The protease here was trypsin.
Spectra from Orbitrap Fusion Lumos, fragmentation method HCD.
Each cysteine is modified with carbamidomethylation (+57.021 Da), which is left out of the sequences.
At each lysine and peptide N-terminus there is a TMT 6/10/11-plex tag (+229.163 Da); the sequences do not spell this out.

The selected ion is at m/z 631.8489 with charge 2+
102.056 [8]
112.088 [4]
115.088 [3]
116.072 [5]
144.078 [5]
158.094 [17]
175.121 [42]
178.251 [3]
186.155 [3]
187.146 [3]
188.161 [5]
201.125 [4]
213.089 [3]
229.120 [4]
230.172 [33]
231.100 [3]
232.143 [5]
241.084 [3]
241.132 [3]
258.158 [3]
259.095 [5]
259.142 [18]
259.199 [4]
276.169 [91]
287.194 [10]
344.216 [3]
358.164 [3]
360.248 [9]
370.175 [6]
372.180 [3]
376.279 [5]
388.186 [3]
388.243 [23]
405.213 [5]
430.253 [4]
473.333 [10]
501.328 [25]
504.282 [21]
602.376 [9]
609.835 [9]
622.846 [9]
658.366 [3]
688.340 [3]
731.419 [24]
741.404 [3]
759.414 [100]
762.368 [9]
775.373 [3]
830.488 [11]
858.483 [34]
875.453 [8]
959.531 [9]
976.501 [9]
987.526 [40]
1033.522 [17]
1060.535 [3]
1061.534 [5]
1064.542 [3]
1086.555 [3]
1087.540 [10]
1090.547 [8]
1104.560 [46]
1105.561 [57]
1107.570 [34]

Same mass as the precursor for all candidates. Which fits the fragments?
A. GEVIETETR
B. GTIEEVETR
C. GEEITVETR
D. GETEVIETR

B = GTIEEVETR.

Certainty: 0.99
Identified fragments: 759.414 = b5, 276.169 = y2, 175.121 = y1, 987.526 = b7, 858.483 = b6, 230.172 = intact tag, 501.328 = b3, 731.419 = a5, 388.243 = b2, 504.282 = y4, 259.142 = y2-NH3, 158.094 = y1-NH3, 830.488 = a6, 287.194 = b1, 473.333 = a3, 762.368 = y6, 622.846 = parent-H2O++, 976.501 = y8, 959.531 = a7, 360.248 = a2, 875.453 = y7, 102.056 = imm. E, 405.213 = y3, 259.095 = int EE, 259.199 = a1, 112.088 = imm. R-NH3, 229.120 = int EV, 201.125 = int EV-CO, 741.404 = b5-H2O, 388.186 = y3-NH3, 241.084 = int EE-H2O, 231.100 = int ET, 213.089 = int ET-H2O, 358.164 = int EEV, 258.158 = y2-H2O, 372.180 = int IEE